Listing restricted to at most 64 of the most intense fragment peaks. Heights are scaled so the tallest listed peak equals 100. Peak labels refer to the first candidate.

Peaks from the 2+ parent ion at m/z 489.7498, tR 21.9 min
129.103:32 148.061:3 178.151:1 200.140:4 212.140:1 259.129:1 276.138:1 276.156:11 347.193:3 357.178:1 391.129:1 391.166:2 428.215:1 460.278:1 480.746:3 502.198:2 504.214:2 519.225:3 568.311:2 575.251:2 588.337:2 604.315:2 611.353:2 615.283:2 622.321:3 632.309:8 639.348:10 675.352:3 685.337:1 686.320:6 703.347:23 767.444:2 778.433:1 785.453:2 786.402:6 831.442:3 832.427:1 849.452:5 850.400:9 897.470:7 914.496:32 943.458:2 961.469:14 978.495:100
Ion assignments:
- y1 +E, 148.061
- y2 +K, 276.156
- y3 +A, 347.193
- y4 +L, 460.278
- y5 +Q, 588.337
- y7 +M(ox)D, 850.400
- b2 +KM(ox), 276.138
- b3 +D, 391.166
- b4 +Q, 519.225
- b5 +L, 632.309
- b6 +A, 703.347
- b7 +K, 831.442
- y2-NH3, 259.129
- y7-CH4SO, 786.402
- b2-CH4SO, 212.140
- b4-NH3, 502.198
- b5-CH4SO, 568.311
- b5-NH3, 615.283
- b6-CH4SO, 639.348
- b6-H2O, 685.337
- b6-NH3, 686.320
- b7-CH4SO, 767.444
- a5, 604.315
- a6, 675.352
- precursor-H2O^2, 480.746
- precursor, 978.495
- internal DQL, 357.178
- internal M(ox)DQ, 391.129
- internal DQLA, 428.215
- internal M(ox)DQL, 504.214
Possible sequences: {"KM(ox)DQLAKE": "99%"}
Mass error: -0.1 ppm
Share of listed intensity explained: 67%
Backbone bonds with an ion: 7 of 7
Protein match: Chromogranin-A (CHGA, P10645)
Position in protein: 344-351
Taxon: Homo sapiens
Residues the ladder does not order: none

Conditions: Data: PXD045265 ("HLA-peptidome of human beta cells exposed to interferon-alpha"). The sample originates from Homo sapiens. Sample details: strain: ECN90 beta-cell line; material: pancreatic beta cells; treatment: interferon-alpha; fraction: odd HPLC fractions pool. The peptides were analyzed without enzymatic digestion. Instrument: Q Exactive HF.